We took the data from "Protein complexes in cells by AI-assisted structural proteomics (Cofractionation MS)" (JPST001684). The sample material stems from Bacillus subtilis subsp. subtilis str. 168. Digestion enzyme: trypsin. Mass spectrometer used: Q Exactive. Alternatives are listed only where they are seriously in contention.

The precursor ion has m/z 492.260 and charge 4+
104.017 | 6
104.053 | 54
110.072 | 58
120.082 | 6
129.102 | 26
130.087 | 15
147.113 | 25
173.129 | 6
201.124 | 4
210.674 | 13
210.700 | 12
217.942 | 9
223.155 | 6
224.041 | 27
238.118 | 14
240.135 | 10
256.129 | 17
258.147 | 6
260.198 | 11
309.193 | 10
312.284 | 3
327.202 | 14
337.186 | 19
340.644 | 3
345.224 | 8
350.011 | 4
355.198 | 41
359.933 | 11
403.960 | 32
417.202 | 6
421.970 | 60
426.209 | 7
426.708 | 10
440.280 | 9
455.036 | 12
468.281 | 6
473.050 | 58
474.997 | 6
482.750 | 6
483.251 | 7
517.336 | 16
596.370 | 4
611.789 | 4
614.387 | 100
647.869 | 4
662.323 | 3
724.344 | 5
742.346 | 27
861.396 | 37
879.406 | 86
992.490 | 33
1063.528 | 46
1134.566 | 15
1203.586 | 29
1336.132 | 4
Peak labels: [(147.113, "y1 +K"), (260.198, "y2 +I"), (517.336, "y5 +GTV"), (614.387, "y6 +P"), (742.346, "b7"), (879.406, "b8 +H"), (992.490, "b9 +I"), (1063.528, "b10 +A"), (1134.566, "b11 +A"), (129.102, "y1-H2O"), (130.087, "y1-NH3"), (426.209, "b4-H2O"), (724.344, "b7-H2O"), (861.396, "b8-H2O"), (1203.586, "b12-H2O"), (173.129, "int. TV-CO"), (201.124, "int. TV"), (238.118, "int. PGT-H2O"), (240.135, "int. GTV-H2O"), (256.129, "int. PGT"), (258.147, "int. GTV"), (355.198, "int. PGTV"), (468.281, "int. PGTVI"), (104.053, "imm. M"), (110.072, "imm. H")]
Interpretation: ADRTNPSHIAASMPGTVIK, 0.99
Calculated mass: 1965.0102 Da
Explained intensity: 65%
Bond coverage: 9 of 18
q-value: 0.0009
Source protein: Pyruvate carboxylase (pyc, Q9KWU4)
Position in protein: 1072-1090
Protein's organism: Bacillus subtilis
Measured neutral mass: 1965.011 Da
Order taken from the database: A1-S7, S12-M13, G15-V17